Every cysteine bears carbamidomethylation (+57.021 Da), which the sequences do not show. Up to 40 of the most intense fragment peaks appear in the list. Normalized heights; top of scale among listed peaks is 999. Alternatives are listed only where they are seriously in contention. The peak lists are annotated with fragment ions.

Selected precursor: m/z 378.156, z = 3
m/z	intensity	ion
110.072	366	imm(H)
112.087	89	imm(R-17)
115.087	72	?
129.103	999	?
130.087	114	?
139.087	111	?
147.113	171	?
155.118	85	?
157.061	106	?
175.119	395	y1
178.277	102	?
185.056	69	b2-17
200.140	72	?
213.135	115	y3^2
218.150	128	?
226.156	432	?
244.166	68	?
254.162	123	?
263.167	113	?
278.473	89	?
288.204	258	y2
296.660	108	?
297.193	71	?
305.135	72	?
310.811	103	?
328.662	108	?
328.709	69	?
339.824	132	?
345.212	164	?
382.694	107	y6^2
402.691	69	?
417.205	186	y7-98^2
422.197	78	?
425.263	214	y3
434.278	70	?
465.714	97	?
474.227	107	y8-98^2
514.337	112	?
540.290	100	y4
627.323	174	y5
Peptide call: SNS(+79.97)HSDHIR
Estimated confidence: 0.98
Modifications: phosphorylation on S3
Molecular formula: C41H66N17O19P
Intensity explained: 35%
Cleavages seen: 6 of 8
Observed mass: 1131.446 Da

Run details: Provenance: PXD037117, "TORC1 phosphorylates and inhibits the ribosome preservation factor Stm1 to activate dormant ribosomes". The study covers Saccharomyces cerevisiae and Homo sapiens. Sample conditions: extract: phosphopeptides (Fe(III)-IMAC enrichment). Note that the instrument was Orbitrap Fusion Lumos.